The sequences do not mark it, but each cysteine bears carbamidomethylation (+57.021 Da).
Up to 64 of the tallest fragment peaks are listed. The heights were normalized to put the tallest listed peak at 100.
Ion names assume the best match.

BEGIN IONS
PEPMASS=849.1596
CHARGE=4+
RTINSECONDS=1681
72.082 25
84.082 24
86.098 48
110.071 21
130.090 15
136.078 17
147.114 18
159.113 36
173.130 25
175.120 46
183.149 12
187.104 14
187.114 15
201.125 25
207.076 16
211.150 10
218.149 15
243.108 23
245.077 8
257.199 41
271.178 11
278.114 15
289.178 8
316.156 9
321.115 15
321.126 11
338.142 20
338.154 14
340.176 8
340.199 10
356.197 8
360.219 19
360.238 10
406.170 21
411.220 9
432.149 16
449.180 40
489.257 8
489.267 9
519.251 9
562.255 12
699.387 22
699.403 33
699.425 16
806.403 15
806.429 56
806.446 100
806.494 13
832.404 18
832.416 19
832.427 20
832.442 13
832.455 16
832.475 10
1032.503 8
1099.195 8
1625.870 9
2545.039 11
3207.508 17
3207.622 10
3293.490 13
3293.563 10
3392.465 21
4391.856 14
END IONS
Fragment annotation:
- 147.114: y1+ +K
- 218.149: y2+ +A
- 360.219: y4+ +AA
- 489.267: y5+ +E
- 699.403: y7+ +PL
- 3207.508: y29+
- 187.104: b2+ +VS
- 201.125: y2-NH3+
- 271.178: y3-H2O+
- 159.113: a2+
- 338.142: internal HEA
- 411.220: internal PLEA
- 72.082: V immonium
- 84.082: K-NH3 immonium
- 86.098: L/I immonium
- 110.071: H immonium
Proposed peptides:
1. VSLDENADFRQPEHEALEDKDAANPLEAAAK (0.60)
Neutral mass: 3392.609 Da

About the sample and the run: Species of origin: Streptomyces globisporus. The sample: material: mycelium; setting: rhizosphere isolate of wild medicinal plants; medium: ISP-4 broth; time: 3 days growth; extract: intracellular proteins, tryptic digest. The proteins were cleaved with trypsin. The mass spectrometer used for acquisition was TripleTOF 5600.